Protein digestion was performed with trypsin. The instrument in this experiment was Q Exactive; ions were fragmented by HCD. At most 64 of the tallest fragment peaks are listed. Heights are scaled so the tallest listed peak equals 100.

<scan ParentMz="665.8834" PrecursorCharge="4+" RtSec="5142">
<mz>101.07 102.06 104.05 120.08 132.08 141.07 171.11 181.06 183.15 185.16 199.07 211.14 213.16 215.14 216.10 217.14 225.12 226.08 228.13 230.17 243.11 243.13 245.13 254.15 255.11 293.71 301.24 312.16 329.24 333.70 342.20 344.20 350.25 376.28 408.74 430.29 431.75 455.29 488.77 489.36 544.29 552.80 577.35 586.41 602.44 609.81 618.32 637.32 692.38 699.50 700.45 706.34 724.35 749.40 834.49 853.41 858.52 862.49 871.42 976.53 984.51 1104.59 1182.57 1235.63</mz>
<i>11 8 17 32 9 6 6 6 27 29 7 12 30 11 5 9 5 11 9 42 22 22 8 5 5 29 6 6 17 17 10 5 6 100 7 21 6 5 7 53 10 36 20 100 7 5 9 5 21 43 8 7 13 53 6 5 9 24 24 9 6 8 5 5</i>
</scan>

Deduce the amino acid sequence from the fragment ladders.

Neutral mass 2659.504 Da (precursor m/z 665.8834, 4+).

y series from the C-terminal end, starting value H2O + H+ (19.018):
y1 376.28: +357.26 = K(+229.16)
y2 489.36: +113.08 = L/I
y3 586.41: +97.05 = P
y4 700.45: +114.04 = N
y6 858.52: +158.07 = a gap that may be A + S, or G + T (this step gives no order)
Going from the last y ion to the whole peptide (MH+): 1801.99 = a stretch that the mass alone does not identify

Series: b; read from: N-terminus; start: a proton (1.007):
b1 329.24: +328.23 = V with the terminal +229.16
b2 430.29: +101.05 = T
b3 577.35: +147.06 = F
b4 692.38: +115.03 = a mass that would fit D
b5 749.40: +57.02 = G
b6 862.49: +113.09 = L/I
b7 976.53: +114.04 = N
b8 1104.59: +128.06 = Q
b9 1235.63: +131.04 = M

Given the precursor mass, the b ion at 1235.63 and the y ion at 858.52 break bonds that are 567.37 apart: a stretch that the mass alone does not identify

The steps fix [+229.1629]-VTF[115.03 Da]GLNQM[567.37 Da][158.07 Da]NPLK[+229.1629], where a mass stands for residues that they leave open. Any L could be I.

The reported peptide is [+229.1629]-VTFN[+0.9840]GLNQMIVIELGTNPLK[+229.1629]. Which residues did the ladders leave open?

The gap of 115.03 is N[+0.9840], calculated 115.027.
The gap of 567.37 is IVIEL, calculated 567.363.
The gap of 158.07 is GT, calculated 158.069.
Calculated mass 2659.502 Da; observed 2659.504 Da.

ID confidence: confident
Interpreted peaks:
mz,ion
101.07,imm. Q
102.06,imm. E
104.05,imm. M
120.08,imm. F
171.11,GL internal
183.15,PL-CO internal
185.16,IV-CO internal
211.14,PL internal
213.16,IV internal
215.14,IE-CO internal
216.10,TN internal
217.14,MI-CO internal
225.12,IE-H2O internal
228.13,LN internal
230.17,intact tag
243.11,NQ internal
243.13,IE internal
245.13,MI internal
293.71,y3++
301.24,a1
329.24,b1
342.20,VIE internal
344.20,MIV internal
376.28,y1
430.29,b2
455.29,IVIE internal
489.36,y2
577.35,b3
586.41,y3
692.38,b4
700.45,y4
749.40,b5
834.49,y13-NH3++
858.52,y6
862.49,b6
976.53,b7
1104.59,b8
1235.63,b9